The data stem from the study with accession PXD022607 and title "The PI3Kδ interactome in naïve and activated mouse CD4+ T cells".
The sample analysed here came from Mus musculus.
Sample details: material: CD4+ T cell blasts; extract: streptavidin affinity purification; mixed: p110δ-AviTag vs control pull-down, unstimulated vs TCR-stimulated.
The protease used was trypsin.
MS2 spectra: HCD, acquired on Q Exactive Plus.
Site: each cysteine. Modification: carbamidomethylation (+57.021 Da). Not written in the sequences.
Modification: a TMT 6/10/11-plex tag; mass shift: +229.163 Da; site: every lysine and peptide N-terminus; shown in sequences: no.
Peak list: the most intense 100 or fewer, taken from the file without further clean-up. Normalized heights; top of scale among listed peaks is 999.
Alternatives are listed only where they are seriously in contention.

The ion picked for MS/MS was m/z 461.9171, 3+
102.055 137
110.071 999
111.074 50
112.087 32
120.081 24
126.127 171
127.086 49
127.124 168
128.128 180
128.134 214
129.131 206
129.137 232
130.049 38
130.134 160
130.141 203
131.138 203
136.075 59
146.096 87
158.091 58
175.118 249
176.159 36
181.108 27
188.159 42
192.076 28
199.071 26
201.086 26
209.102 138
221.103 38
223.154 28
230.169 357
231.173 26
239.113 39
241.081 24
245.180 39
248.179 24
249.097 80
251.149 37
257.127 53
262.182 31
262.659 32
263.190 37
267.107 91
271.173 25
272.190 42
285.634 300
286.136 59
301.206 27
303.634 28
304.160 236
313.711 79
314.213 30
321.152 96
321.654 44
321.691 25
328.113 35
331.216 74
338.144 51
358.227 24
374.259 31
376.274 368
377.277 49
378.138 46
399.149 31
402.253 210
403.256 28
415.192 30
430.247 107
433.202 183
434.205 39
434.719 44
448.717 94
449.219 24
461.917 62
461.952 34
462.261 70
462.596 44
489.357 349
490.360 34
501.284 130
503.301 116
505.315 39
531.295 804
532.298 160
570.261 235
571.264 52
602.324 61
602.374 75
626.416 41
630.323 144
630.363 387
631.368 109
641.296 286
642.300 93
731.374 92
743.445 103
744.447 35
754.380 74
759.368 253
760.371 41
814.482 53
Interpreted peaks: 175.118: y1 +R, 304.160: y2 +E, 433.202: y3 +E, 570.261: y4 +H, 285.634: y4²⁺, 641.296: y5 +A, 321.152: y5²⁺, 754.380: y6 +L, 331.216: b1 +T, 402.253: b2 +A, 531.295: b3 +E, 630.363: b4 +V, 743.445: b5 +L, 814.482: b6 +A, 158.091: y1-NH3, 415.192: y3-H2O, 374.259: a2, 503.301: a3, 461.917: precursor³⁺, 181.108: internal AH-CO, 201.086: internal AE, 209.102: internal AH, 239.113: internal HE-CO, 249.097: internal HE-H2O, 267.107: internal HE, 338.144: internal AHE, 102.055: E immonium, 110.071: H immonium, 112.087: R-NH3 immonium, 230.169: whole tag, 126.127: tag reporter, 127.124: tag reporter, 128.128: tag reporter, 128.134: tag reporter, 129.131: tag reporter, 129.137: tag reporter, 130.134: tag reporter, 130.141: tag reporter, 131.138: tag reporter, 111.074: H immonium+i, 231.173: whole tag+i, 286.136: y4²⁺+i, 321.654: y5²⁺+i, 403.256: b2+i, 434.205: y3+i, 532.298: b3+i, 571.264: y4+i, 631.368: b4+i, 642.300: y5+i, 744.447: b5+i
Leading candidate: TAEVLAHEER (very high, 99%)
Molecular formula: C56[13C]4H99N16[15N]O20
Calculated mass: 1382.7357 Da
From protein: Tuftelin-interacting protein 11 (Tfip11, Q9ERA6)
Location: 360-369
Species: Mus musculus
Residues whose order the peaks leave open: none